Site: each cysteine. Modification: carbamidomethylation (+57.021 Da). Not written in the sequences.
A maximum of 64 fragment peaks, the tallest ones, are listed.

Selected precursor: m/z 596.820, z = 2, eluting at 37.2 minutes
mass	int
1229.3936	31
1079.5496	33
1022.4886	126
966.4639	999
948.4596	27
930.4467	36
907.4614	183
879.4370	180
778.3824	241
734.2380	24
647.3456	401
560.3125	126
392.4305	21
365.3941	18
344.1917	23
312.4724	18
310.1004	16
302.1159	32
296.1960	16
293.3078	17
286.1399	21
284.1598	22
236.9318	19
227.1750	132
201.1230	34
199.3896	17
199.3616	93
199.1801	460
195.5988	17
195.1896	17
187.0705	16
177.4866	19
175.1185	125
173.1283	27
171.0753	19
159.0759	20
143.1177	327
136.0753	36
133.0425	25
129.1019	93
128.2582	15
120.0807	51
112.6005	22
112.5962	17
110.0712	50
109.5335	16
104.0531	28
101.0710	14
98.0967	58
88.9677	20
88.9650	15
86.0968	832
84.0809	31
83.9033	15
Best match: LLSTMSAQSVR
Estimated probability: 0.99
Alternative assignments: none
PTMs: none; Elemental formula: C49H89N15O17S; Theoretical neutral mass: 1191.6282 Da; Matched intensity: 70%; Cleavages seen: 7 of 10; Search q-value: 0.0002; From protein: type I protein arginine methyltransferase (A0A5K4FBJ5); Residues: 171-181; Protein's organism: Schistosoma mansoni; Observed mass: 1191.625 Da; Order not fixed by the main ion series: A7-V10
Fragment ions:
966.46  y9
86.10  Imm-L/I
199.18  a2
647.35  y6
778.38  y7
879.44  y8
227.18  b2
560.31  y5
175.12  y1
201.12  internal-LS
1079.55  y10
104.05  Imm-M
948.46  y9-H2O
173.13  internal-LS-CO
344.19  y3-NH3
159.08  internal-SA
296.20  b3-H2O
101.07  Imm-Q

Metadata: organism=Schistosoma mansoni. The sample: material: esophageal fragment of adult worm; time: adult, 45 days after mouse infection. The peptides come from proteins digested with trypsin. Instrument: Q Exactive HF.